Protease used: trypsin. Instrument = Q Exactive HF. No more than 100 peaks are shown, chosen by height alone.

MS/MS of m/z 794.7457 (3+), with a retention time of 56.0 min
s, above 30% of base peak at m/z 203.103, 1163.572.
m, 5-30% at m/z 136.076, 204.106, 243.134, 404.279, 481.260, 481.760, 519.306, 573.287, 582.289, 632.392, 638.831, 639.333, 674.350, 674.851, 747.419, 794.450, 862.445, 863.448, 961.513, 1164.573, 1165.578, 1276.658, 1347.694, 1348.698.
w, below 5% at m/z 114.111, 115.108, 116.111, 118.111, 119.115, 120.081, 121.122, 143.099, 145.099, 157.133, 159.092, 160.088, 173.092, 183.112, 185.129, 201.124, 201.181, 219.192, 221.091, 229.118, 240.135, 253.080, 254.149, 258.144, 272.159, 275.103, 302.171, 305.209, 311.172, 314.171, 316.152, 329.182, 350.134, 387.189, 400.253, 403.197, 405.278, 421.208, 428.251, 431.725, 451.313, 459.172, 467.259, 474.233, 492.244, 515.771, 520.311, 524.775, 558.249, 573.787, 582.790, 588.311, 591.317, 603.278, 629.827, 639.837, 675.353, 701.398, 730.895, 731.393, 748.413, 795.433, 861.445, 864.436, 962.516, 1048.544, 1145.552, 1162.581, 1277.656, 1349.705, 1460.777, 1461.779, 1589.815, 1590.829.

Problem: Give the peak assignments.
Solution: 203.103 y2 | 1163.572 b8 | 862.445 b5 | 1164.573 b8 13C | 404.279 b1 | 1347.694 b10 | 519.306 b2 | 961.513 b6 | 204.106 y2 13C | 863.448 b5 13C | 136.076 immonium Y | 243.134 internal LE | 1348.698 b10 13C | 1276.658 b9 | 747.419 b4 | 632.392 b3 | 1165.578 b8 13C2 | 115.108 reporter | 114.111 reporter | 116.111 reporter | 962.516 b6 13C | 329.182 internal GVTA | 185.129 internal LA | 1277.656 b9 13C | 240.135 internal GVT-H2O | 314.171 internal ALE | 201.124 internal VT | 1460.777 b11 | 173.092 internal TA | 229.118 internal DI | 157.133 internal LA-CO | 1589.815 b12 | 272.159 internal VTA | 1349.705 b10 13C2 | 221.091 internal YG | 1048.544 b7 | 1590.829 b12 13C | 387.189 internal SDLA | 258.144 internal GVT | 254.149 internal VTA-H2O | 316.152 internal SDL | 520.311 b2 13C | 121.122 reporter | 1461.779 b11 13C | 118.111 reporter | 1145.552 b8-H2O | 183.112 internal VT-H2O | 405.278 b1 13C | 350.134 internal EYG | 302.171 y3 | 421.208 internal YGVT | 459.172 internal DIDD | 119.115 reporter

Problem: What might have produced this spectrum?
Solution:
#1 [iTRAQ8plex]-VDIDDVSDLALEYGVTAVPS | near certain, 99%

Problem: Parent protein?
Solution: Thioredoxin 2 (C7M84_002806, A0A423TPU1), residues 99 to 118.

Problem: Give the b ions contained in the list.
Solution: b1, b2, b3, b4, b5, b6, b7, b8, b9, b10, b11 and b12.

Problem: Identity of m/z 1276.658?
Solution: Identity of m/z 1276.658: b9 - the first 9 residues (VDIDDVSDL), charge 1+.